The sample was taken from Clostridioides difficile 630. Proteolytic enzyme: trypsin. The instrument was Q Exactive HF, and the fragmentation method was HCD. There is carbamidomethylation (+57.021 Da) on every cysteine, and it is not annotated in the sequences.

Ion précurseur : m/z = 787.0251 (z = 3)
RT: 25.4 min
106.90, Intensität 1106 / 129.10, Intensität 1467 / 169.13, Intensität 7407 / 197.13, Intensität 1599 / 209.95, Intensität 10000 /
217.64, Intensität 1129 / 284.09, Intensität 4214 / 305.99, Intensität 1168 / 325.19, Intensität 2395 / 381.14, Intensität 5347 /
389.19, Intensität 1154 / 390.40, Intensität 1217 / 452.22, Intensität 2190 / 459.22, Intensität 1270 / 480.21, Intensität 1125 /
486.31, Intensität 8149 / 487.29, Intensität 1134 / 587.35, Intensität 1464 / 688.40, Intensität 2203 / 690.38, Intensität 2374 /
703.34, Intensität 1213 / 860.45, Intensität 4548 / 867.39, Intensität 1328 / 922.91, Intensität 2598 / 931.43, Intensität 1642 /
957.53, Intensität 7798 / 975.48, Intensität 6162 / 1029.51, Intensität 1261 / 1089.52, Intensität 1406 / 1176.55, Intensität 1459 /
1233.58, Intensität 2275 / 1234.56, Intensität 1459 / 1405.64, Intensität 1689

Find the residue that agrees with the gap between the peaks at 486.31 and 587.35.
Peak-to-peak difference 101.04; matches threonine (T), residue mass 101.05.

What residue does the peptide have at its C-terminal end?
Lysine, K.

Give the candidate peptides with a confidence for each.
EGDPVQGDGVTAGSNN[Deamidated]GDTTPNKK
Probability correct: 0.98

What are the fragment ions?
y1-H2O (129.10), int. PV-CO (169.13), int. PV (197.13), b3-H2O (284.09), int. PVQ (325.19), b4-H2O (381.14), b5-H2O (480.21), y4 (486.31), y5 (587.35), y6 (688.40), y14 2+ (703.34), y8 (860.45), y18 2+ (867.39), y19-NH3 2+ (922.91), y19 2+ (931.43), y9 (975.48), y21 2+ (1029.51), y10 (1089.52), y11 (1176.55), y12 (1233.58), y14 (1405.64)

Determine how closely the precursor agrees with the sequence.
Referenced to the computed m/z of 787.0263, the error is -1.6 ppm.

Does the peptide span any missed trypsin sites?
After K23; 1 in total.

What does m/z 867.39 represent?
Peak m/z 867.39 -> y18 2+: the last 18 residues (GDGVTAGSNNGDTTPNKK), charge 2+.

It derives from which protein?
ABC-type transport system, permease (CD630_15290, Q18C49), residues 377 to 400.